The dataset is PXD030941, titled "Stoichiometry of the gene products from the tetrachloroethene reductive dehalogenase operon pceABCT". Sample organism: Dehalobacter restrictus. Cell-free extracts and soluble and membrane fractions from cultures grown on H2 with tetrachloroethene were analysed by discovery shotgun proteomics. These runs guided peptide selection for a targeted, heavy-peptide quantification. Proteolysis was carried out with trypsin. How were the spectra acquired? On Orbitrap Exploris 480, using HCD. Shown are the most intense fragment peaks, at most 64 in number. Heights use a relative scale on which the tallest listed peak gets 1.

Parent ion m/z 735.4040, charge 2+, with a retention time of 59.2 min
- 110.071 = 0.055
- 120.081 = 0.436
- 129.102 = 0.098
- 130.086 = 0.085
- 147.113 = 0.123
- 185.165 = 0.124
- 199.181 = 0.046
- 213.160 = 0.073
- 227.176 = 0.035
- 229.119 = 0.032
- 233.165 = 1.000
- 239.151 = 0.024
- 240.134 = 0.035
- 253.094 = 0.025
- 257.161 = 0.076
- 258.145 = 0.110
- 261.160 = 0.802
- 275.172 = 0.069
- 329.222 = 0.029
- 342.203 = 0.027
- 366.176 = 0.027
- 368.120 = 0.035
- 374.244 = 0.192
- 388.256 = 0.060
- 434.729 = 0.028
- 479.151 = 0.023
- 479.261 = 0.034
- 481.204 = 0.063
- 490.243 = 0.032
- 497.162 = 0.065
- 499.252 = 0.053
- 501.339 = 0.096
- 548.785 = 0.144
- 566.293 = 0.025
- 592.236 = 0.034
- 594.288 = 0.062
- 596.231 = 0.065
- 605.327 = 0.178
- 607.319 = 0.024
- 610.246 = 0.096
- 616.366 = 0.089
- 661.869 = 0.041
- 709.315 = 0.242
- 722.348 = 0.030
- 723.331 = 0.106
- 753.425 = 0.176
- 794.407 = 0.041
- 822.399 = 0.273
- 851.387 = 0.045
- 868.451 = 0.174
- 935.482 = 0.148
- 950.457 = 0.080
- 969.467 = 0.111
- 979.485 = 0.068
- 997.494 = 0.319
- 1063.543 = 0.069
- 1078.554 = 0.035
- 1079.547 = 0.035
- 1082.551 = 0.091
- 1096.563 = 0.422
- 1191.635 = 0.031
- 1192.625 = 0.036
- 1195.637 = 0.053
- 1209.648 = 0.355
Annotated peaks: 110.07 is Imm-H | 120.08 is Imm-F | 129.10 is y1-H2O | 130.09 is y1-NH3 | 147.11 is y1 | 185.17 is internal-IV-CO | 199.18 is internal-II-CO | 213.16 is internal-IV | 227.18 is internal-II | 229.12 is internal-VE | 233.17 is a2 | 253.09 is internal-DH | 257.16 is y2-H2O | 258.15 is y2-NH3 | 261.16 is b2 | 275.17 is y2 | 342.20 is internal-IVE | 366.18 is internal-HDL | 368.12 is internal-DHD | 374.24 is b3 | 388.26 is y3 | 434.73 is y7²⁺ | 479.26 is internal-HDLL | 481.20 is internal-VEDH | 490.24 is y8-H2O²⁺ | 497.16 is internal-EDHD | 499.25 is y8²⁺ | 501.34 is y4 | 548.79 is y9²⁺ | 605.33 is y10²⁺ | 616.37 is y5 | 661.87 is y11²⁺ | 753.43 is y6 | 868.45 is y7 | 969.47 is b8 | 979.49 is y8-H2O | 997.49 is y8 | 1078.55 is y9-H2O | 1082.55 is b9 | 1096.56 is y9 | 1191.64 is y10-H2O | 1192.63 is y10-NH3 | 1195.64 is b10 | 1209.65 is y10
Potential peptides:
1. FIIVEDHDLLQK: high
Modified residues: none
Chemical formula: C68H108N16O20
Error: +0.6 ppm
Intensity explained: 81%
Bond coverage: 11 of 11
Organism: Dehalobacter restrictus
Observed mass: 1468.793 Da